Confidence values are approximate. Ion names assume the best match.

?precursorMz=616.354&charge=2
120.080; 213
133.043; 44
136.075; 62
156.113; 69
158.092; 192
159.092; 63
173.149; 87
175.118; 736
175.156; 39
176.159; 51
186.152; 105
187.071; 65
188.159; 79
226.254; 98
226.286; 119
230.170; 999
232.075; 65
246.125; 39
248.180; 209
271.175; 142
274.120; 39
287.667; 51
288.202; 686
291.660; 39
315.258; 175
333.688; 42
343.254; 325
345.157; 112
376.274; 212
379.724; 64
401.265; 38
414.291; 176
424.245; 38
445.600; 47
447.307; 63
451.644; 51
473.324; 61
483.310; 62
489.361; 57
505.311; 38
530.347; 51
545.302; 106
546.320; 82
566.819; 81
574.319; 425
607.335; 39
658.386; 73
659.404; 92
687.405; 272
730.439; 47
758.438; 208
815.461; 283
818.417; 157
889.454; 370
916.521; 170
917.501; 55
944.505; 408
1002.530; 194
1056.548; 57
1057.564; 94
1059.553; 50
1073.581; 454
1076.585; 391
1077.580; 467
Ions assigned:
175.118: y1
288.202: y2
545.302: y5
658.386: y6
818.417: y7
889.454: y8
343.254: b1
414.291: b2
574.319: b3
687.405: b4
758.438: b5
815.461: b6
944.505: b7
158.092: y1-NH3
271.175: y2-NH3
315.258: a1
546.320: a3
659.404: a4
187.071: int GE
232.075: int AC[Carbamidomethyl]
246.125: int C[Carbamidomethyl]L-CO
274.120: int C[Carbamidomethyl]L
345.157: int AC[Carbamidomethyl]L
133.043: imm. C(cam)
230.170: cleaved tag
Peptide: [TMT6plex]-LAC[Carbamidomethyl]LAGELR
How sure: 0.99
Mods: a TMT 6/10/11-plex tag on the N-terminus and carbamidomethylation on C3
Theoretical neutral mass: 1230.6957 Da
Intensity explained: 60%
Bonds covered: 8 of 8
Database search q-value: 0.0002
Protein: CD320 antigen (CD320, Q9NPF0)
Species: Homo sapiens
Order not fixed by the main ion series: none

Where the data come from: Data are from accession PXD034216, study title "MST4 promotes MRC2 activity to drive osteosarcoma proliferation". The sample material stems from Homo sapiens. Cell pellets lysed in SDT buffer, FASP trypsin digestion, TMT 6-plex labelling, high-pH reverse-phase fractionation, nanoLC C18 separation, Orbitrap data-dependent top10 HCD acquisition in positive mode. Recorded for this sample: strain: SaOS-2; material: osteosarcoma cells; tmt mix: MST4 overexpression and empty vector control, three replicates each. Protease used: trypsin. MS2 spectra: HCD, acquired on Orbitrap Fusion.